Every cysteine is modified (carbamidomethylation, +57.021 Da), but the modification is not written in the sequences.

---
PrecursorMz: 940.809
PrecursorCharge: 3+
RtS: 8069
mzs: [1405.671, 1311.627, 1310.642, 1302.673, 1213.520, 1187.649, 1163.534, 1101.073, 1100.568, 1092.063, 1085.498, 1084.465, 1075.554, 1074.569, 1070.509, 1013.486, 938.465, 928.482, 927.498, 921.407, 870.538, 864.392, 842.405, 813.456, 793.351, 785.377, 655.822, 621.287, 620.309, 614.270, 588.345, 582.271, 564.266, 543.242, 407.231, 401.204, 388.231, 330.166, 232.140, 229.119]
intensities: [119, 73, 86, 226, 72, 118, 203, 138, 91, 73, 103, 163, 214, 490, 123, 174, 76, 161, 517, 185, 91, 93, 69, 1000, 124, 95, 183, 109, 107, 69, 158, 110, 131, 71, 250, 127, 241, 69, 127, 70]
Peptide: LTDAYGPPSNFLEIDIFNPQTVGVGR 0.99
Mods: none
Calculated mass: 2819.4130 Da
Matched intensity: 64%
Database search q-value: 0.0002
Neutral mass: 2819.405 Da
Cleavage: one end was not made by the enzyme
Peak labels: 232.140 = y2 | 388.231 = y4 | 588.345 = y6 | 813.456 = y8 | 407.231 = y8²⁺ | 927.498 = y9 | 1074.569 = y10 | 1187.649 = y11 | 1302.673 = y12 | 1100.568 = y20²⁺ | 330.166 = b3 | 401.204 = b4 | 564.266 = b5 | 621.287 = b6 | 1163.534 = b11 | 1405.671 = b13 | 1092.063 = y20-NH3²⁺ | 229.119 = ID internal | 1101.073 = y20²⁺ isotope

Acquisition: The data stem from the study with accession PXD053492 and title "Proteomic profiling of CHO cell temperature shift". Sample origin: Cricetulus griseus. For digestion, trypsin was used. Mass spectrometer Orbitrap Eclipse, fragmentation HCD.